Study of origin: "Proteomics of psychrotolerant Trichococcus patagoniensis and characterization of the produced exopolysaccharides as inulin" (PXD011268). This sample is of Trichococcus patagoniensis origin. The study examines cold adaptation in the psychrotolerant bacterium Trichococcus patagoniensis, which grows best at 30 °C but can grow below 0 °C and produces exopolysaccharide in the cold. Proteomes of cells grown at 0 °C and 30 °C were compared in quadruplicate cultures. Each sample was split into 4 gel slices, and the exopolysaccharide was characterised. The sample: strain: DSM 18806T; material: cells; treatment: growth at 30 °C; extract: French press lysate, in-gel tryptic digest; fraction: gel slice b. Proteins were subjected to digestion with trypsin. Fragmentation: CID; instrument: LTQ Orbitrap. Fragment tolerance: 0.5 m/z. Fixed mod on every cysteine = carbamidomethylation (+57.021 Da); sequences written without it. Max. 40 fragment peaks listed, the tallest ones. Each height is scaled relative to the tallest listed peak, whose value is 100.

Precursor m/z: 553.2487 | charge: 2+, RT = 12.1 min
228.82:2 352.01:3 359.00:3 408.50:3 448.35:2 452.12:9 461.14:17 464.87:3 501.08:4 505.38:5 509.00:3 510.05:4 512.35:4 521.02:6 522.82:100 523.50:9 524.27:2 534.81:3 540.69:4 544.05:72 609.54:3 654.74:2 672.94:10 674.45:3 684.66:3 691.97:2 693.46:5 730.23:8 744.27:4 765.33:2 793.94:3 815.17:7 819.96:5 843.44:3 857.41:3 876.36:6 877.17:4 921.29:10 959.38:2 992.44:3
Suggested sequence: LATM[Oxidation]YSEM[Oxidation]K (confident)
Mods: oxidation on M4 and oxidation on M8 | Formula: C46H76N10O17S2 | Bonds covered: 3 of 8 | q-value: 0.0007 | Protein: Adenylosuccinate lyase (C8U37_11340, A0A2T5IIG7) | Organism: Trichococcus patagoniensis | Order not fixed by the main ion series: L1-A2, T3-M4, S6-K9
Peak annotations:
452.12: y7-H2O++
461.14: y7++
510.05: y4
544.05: p-H2O++
672.94: y5
921.29: y7